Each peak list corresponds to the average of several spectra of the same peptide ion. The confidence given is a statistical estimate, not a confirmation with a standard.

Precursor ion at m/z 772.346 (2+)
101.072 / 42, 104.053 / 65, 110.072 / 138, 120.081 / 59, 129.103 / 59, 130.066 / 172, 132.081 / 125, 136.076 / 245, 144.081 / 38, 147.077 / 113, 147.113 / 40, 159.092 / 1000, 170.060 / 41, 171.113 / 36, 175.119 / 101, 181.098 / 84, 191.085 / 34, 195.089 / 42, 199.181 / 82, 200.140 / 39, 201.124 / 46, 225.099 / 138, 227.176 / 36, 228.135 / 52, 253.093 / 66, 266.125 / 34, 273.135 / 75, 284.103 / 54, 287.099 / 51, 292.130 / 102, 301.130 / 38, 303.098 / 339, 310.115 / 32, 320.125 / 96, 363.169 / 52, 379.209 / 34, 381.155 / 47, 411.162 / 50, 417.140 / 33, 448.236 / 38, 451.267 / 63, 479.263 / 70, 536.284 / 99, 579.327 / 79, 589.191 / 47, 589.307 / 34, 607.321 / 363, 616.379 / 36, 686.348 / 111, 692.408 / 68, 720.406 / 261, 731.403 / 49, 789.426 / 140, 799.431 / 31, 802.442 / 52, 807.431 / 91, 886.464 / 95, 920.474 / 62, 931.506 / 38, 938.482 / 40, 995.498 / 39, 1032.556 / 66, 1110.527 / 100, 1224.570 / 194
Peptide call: ILDHGAISMGDNWD
Est. probability: 99%
Chemical formula: C66H98N18O23S
Monoisotopic mass: 1542.6773 Da
Explained intensity: 61%
Bonds covered: 10 of 13
Ions assigned: 320.125 [y2], 227.176 [b2], 479.263 [b4], 536.284 [b5], 607.321 [b6], 720.406 [b7], 807.431 [b8], 938.482 [b9], 995.498 [b10], 1110.527 [b11], 1224.570 [b12], 417.140 [y3-NH3], 589.191 [y5-NH3], 589.307 [b6-H2O], 789.426 [b8-H2O], 920.474 [b9-H2O], 199.181 [a2], 451.267 [a4], 579.327 [a6], 692.408 [a7], 195.089 [HG internal], 201.124 [IS internal], 225.099 [DH-CO internal], 253.093 [DH internal], 266.125 [HGA internal], 273.135 [NW-CO internal], 287.099 [GDN internal], 301.130 [NW internal], 310.115 [DHG internal], 379.209 [HGAI internal], 381.155 [DHGA internal], 104.053 [immonium M], 110.072 [immonium H], 159.092 [immonium W]

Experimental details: The sample comes from Escherichia coli. Spectra were acquired by HCD fragmentation.